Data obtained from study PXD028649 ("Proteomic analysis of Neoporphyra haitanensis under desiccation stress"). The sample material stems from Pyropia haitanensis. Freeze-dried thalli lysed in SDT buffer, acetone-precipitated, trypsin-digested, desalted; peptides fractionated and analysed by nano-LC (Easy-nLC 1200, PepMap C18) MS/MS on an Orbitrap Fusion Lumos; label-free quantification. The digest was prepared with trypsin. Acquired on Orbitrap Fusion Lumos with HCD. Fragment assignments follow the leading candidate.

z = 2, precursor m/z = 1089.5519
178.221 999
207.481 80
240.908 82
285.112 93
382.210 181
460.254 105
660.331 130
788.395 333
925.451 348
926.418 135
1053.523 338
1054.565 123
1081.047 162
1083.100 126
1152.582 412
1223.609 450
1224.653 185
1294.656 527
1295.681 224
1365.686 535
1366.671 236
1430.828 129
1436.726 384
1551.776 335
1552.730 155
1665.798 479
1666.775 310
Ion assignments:
460.254 y4
660.331 y6
788.395 y8
925.451 y9
1053.523 y10
1152.582 y11
1223.609 y12
1294.656 y13
1365.686 y14
1436.726 y15
1551.776 y16
1665.798 y17
382.210 b4-18
1081.047 precursor-17(2+)
What it could be: {"IGQTLNDAAAAVQHGAAELGDR": 0.99}
Formula: C90H148N30O33; Calculated monoisotopic mass: 2177.0825 Da; Mass error: +3.1 ppm; Intensity explained: 62%; Protein match: Uncharacterized protein (I4F81_008190, A0ACC3C6P9); Residues: 4-25